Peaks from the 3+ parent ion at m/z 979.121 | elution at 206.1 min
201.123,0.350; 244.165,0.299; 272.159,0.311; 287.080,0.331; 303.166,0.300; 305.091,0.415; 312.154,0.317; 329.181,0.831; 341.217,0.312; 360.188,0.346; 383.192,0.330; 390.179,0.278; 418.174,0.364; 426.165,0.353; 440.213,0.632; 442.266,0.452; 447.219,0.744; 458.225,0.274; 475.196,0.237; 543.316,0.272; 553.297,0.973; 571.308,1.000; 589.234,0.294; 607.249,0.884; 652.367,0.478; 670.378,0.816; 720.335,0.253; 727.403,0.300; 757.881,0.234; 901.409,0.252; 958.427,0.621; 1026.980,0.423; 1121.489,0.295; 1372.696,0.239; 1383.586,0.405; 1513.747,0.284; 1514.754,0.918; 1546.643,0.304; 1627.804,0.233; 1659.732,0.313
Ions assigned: 303.166: y3 +LGN | 360.188: y4 +G | 447.219: y5 +S | 607.249: y6 +C(cam) | 720.335: y7 +I | 458.225: b5 | 571.308: b6 +L | 670.378: b7 +V | 727.403: b8 +G | 1627.804: b17 | 1026.980: b20++ +YFD | 589.234: y6-H2O | 312.154: b3-H2O | 383.192: b4-H2O | 440.213: b5-H2O | 553.297: b6-H2O | 652.367: b7-H2O | 201.123: a2 | 543.316: a6 | 272.159: internal-VTA | 287.080: internal-C(cam)SG-H2O | 305.091: internal-C(cam)SG | 329.181: internal-VTAG | 341.217: internal-AGLV | 418.174: internal-IC(cam)SG | 426.165: internal-YFD
Call: EVTAGLVGPDAGKEM(ox)GVYFDYIC(cam)SGLGN
How sure: good
Mods: oxidation on M15 and carbamidomethylation on C23
Molecular formula: C128H195N31O44S2
Monoisotopic mass: 2934.3416 Da
Bonds covered: 11 of 27
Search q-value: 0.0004
Residues whose order the peaks leave open: E1-G5, P9-V17, Y18-D20, L26-N28

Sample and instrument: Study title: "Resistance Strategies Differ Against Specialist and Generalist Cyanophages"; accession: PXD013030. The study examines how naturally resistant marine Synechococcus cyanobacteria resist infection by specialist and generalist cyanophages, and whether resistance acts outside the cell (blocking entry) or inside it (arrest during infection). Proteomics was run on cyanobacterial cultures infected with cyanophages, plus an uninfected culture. Experimental condition: organism: Synechococcus; treatment: uninfected. Digestion enzyme: trypsin. Fragmentation was carried out by HCD, with Q Exactive as the instrument.